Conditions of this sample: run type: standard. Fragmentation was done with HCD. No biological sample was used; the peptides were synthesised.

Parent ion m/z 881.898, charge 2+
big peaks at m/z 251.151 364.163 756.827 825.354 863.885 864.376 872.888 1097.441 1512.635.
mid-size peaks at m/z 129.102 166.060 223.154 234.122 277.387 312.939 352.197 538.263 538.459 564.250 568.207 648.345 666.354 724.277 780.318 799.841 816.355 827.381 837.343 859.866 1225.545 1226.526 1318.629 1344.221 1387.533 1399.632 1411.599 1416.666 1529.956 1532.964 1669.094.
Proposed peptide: IHTGEKPFEC[Carbamidomethyl]AEC[Carbamidomethyl]GK - firm
Modified residues: carbamidomethylation on C10 and carbamidomethylation on C13
Calculated monoisotopic mass: 1761.7814 Da
Share of listed intensity explained: 70%
Backbone bonds with an ion: 8 of 14
Stretches of unproven order: G4-E5, P7-E9, A11-E12, C13-K15
Peak annotations:
* 129.102 = y1-H2O
* 223.154 = a2
* 251.151 = b2
* 352.197 = b3
* 364.163 = y3
* 538.263 = b5
* 564.250 = y5
* 648.345 = b6-H2O
* 666.354 = b6
* 724.277 = y6
* 756.827 = y13++
* 799.841 = b14-H2O++
* 816.355 = y14-H2O++
* 825.354 = y14++
* 872.888 = precursor-H2O++
* 1097.441 = y9
* 1225.545 = y10
* 1399.632 = b12
* 1411.599 = y12
* 1512.635 = y13